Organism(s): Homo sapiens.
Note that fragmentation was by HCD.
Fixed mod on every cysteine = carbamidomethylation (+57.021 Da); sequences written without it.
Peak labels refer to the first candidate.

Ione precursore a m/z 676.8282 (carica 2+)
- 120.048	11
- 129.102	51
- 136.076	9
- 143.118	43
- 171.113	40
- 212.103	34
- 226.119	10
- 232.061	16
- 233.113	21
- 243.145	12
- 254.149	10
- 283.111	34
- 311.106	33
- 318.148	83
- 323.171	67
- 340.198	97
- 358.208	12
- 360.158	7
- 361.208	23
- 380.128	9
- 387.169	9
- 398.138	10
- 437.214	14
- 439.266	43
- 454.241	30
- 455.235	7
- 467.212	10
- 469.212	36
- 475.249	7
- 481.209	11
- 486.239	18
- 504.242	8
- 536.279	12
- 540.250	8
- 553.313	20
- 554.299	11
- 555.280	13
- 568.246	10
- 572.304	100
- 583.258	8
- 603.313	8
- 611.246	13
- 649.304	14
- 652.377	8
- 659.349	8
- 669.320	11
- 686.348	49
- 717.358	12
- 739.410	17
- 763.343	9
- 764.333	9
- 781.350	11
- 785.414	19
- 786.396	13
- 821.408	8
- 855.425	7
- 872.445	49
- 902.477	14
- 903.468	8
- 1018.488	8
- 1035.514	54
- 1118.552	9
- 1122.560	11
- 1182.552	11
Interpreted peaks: 233.11 is y2, 361.21 is y3, 475.25 is y4, 572.30 is y5, 686.35 is y6, 785.41 is y7, 872.45 is y8, 1035.51 is y9, 1182.55 is y10, 171.11 is b2, 318.15 is b3, 481.21 is b4, 568.25 is b5, 781.35 is b7, 554.30 is y5-18, 555.28 is y5-17, 669.32 is y6-17, 855.43 is y8-17, 1018.49 is y9-17, 1118.55 is y10-64, 583.26 is y10-17^2, 254.15 is b3-64, 504.24 is b5-64, 603.31 is b6-64, 649.30 is b6-18, 717.36 is b7-64, 763.34 is b7-18, 764.33 is b7-17, 143.12 is a2, 540.25 is a5, 212.10 is int NP, 243.15 is int NK, 283.11 is int M[+15.9949]Y-28, 311.11 is int M[+15.9949]Y, 340.20 is int PNK, 380.13 is int M[+15.9949]YS-18, 398.14 is int M[+15.9949]YS, 439.27 is int PNKV, 454.24 is int NPNK, 136.08 is imm Y
First choice: GLM[+15.9949]YSVNPNKVD
Reliability: 99%
PTMs: oxidation on M3 | Molecular formula: C58H93N15O20S | Monoisotopic mass: 1351.6442 Da | Precursor mass error: -1.7 ppm | Explained intensity: 71% | Taxon: Homo sapiens | Measured neutral mass: 1351.642 Da